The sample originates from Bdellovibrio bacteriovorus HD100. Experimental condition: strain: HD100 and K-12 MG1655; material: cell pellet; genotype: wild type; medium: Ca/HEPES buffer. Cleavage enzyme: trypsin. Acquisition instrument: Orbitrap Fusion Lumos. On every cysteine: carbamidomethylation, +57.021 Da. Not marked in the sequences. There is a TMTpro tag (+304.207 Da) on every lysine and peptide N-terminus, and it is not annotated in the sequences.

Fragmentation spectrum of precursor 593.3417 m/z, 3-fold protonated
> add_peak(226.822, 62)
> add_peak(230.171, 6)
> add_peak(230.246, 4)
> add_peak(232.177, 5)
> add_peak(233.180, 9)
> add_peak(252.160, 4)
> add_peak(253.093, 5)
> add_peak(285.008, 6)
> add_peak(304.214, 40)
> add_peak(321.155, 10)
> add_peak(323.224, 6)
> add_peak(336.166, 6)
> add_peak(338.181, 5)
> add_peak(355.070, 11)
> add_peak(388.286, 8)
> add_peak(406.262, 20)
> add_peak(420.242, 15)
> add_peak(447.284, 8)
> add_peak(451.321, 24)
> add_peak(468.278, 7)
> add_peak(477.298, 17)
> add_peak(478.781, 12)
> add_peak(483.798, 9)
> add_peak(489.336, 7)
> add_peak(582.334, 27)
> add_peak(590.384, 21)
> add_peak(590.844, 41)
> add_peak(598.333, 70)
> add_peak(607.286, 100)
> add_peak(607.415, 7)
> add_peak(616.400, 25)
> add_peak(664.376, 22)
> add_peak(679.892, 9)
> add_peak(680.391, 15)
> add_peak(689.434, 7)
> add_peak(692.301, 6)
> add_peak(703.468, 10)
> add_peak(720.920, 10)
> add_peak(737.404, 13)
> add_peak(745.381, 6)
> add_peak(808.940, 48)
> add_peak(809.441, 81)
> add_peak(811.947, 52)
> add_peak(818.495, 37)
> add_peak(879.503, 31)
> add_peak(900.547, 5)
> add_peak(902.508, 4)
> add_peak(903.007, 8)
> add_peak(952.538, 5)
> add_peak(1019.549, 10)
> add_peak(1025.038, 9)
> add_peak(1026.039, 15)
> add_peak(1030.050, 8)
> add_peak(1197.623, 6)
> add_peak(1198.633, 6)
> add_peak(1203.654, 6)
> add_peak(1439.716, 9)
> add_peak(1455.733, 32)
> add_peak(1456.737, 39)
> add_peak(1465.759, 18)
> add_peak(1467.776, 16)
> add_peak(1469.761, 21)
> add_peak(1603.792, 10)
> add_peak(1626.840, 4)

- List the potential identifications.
  DNKVDFLYR, 95%

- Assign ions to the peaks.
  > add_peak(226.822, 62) none
> add_peak(230.171, 6) none
> add_peak(230.246, 4) none
> add_peak(232.177, 5) none
> add_peak(233.180, 9) none
> add_peak(252.160, 4) none
> add_peak(253.093, 5) none
> add_peak(285.008, 6) none
> add_peak(304.214, 40) none
> add_peak(321.155, 10) y2-NH3
> add_peak(323.224, 6) none
> add_peak(336.166, 6) none
> add_peak(338.181, 5) y2
> add_peak(355.070, 11) none
> add_peak(388.286, 8) none
> add_peak(406.262, 20) none
> add_peak(420.242, 15) b1
> add_peak(447.284, 8) none
> add_peak(451.321, 24) none
> add_peak(468.278, 7) none
> add_peak(477.298, 17) none
> add_peak(478.781, 12) none
> add_peak(483.798, 9) b3^2
> add_peak(489.336, 7) none
> add_peak(582.334, 27) b5-NH3^2
> add_peak(590.384, 21) none
> add_peak(590.844, 41) b5^2
> add_peak(598.333, 70) y4
> add_peak(607.286, 100) none
> add_peak(607.415, 7) none
> add_peak(616.400, 25) none
> add_peak(664.376, 22) b6^2
> add_peak(679.892, 9) y8^2
> add_peak(680.391, 15) y8^2+i
> add_peak(689.434, 7) none
> add_peak(692.301, 6) none
> add_peak(703.468, 10) none
> add_peak(720.920, 10) b7^2
> add_peak(737.404, 13) none
> add_peak(745.381, 6) none
> add_peak(808.940, 48) none
> add_peak(809.441, 81) none
> add_peak(811.947, 52) none
> add_peak(818.495, 37) none
> add_peak(879.503, 31) none
> add_peak(900.547, 5) none
> add_peak(902.508, 4) none
> add_peak(903.007, 8) none
> add_peak(952.538, 5) none
> add_peak(1019.549, 10) none
> add_peak(1025.038, 9) none
> add_peak(1026.039, 15) none
> add_peak(1030.050, 8) none
> add_peak(1197.623, 6) none
> add_peak(1198.633, 6) none
> add_peak(1203.654, 6) none
> add_peak(1439.716, 9) none
> add_peak(1455.733, 32) none
> add_peak(1456.737, 39) none
> add_peak(1465.759, 18) none
> add_peak(1467.776, 16) none
> add_peak(1469.761, 21) none
> add_peak(1603.792, 10) none
> add_peak(1626.840, 4) none